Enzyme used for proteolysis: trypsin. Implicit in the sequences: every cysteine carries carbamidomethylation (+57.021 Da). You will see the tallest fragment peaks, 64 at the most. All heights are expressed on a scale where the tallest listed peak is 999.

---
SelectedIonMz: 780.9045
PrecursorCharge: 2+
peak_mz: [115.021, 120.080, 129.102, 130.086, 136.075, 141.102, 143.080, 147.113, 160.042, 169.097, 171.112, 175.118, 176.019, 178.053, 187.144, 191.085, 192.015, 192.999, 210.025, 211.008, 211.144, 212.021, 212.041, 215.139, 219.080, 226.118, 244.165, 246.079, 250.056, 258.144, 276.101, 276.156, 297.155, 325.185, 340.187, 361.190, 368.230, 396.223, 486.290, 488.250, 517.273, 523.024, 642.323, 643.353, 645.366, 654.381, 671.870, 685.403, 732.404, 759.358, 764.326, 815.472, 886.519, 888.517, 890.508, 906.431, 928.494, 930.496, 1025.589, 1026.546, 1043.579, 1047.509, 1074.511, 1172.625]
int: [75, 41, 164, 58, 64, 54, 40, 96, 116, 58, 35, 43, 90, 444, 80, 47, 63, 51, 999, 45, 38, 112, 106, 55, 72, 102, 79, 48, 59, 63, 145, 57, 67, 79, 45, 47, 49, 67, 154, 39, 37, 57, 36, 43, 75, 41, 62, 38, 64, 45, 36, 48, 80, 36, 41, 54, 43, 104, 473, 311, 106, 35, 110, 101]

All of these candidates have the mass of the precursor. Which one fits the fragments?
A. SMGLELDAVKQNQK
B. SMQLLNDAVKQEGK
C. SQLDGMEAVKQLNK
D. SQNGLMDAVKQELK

Candidate A, SMGLELDAVKQNQK.

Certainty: very high
Assignments: 147.113 y(1), 517.273 y(4), 645.366 y(5), 815.472 y(7), 930.496 y(8), 1043.579 y(9), 1172.625 y(10), 643.353 y(11)++, 671.870 y(12)++, 219.080 b(2), 276.101 b(3), 129.102 y(1)-H2O, 130.086 y(1)-NH3, 258.144 y(2)-NH3, 191.085 a(2)